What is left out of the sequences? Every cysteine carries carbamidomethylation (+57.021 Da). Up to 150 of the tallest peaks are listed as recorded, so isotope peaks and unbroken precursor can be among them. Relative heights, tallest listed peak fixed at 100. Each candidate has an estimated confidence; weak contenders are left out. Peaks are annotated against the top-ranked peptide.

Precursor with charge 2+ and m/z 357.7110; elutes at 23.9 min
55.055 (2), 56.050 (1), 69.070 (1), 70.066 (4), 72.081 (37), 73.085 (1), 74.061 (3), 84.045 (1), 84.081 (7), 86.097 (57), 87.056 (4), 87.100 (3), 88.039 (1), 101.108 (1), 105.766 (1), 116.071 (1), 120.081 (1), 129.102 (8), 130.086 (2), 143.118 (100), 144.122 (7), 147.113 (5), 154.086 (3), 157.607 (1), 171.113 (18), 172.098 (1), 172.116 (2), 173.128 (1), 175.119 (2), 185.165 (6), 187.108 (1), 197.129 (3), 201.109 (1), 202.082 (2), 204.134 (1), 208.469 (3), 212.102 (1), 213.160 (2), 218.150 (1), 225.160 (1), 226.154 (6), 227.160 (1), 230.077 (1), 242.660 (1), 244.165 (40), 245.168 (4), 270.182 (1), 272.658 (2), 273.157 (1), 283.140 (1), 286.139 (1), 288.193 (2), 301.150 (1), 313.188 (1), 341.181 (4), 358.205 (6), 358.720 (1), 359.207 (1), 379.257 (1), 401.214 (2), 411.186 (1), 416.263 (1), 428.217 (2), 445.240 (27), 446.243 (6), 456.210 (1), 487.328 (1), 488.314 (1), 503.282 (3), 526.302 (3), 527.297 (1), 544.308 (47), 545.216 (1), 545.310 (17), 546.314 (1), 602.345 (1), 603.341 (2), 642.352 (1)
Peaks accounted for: y1 147.113 | y2 244.165 | y4 445.240 | y5 544.308 | y5²⁺ 272.658 | b2 171.113 | b3 270.182 | y1-H2O 129.102 | y1-NH3 130.086 | y2-H2O 226.154 | y3-NH3 341.181 | y4-NH3 428.217 | y5-H2O 526.302 | a2 143.118 | internal LV-CO 185.165 | internal VS 187.108 | internal SN 202.082 | internal NP 212.102 | internal LV 213.160 | internal VSN-H2O 283.140 | internal VSN 301.150 | immonium P 70.066 | immonium V 72.081 | immonium K-NH3 84.081 | immonium L/I 86.097 | immonium N 87.056 | immonium K 101.108 | immonium V isotope 73.085 | immonium L/I isotope 87.100 | a2 isotope 144.122 | b2 isotope 172.116 | y2-H2O isotope 227.160 | y2 isotope 245.168 | y5²⁺ isotope 273.157 | y4 isotope 446.243 | y5 isotope 545.310 | y5 2nd isotope 546.314
Proposed sequence: GLVSNPK
Probability: 0.90
Mods: none
Chemical formula: C31H55N9O10
Calculated monoisotopic mass: 713.4072 Da
Mass error: +0.4 ppm
Backbone bonds with an ion: 4 of 6
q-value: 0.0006
Protein: DNA-directed RNA polymerase subunit beta' (rpoC, A0A9R0U633)
Organism: Amycolatopsis mediterranei
Observed mass: 713.407 Da

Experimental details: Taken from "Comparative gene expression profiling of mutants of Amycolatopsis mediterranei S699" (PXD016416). Species of origin: Amycolatopsis mediterranei S699. Sample details: material: cells. Protease used: trypsin. Instrument = Q Exactive.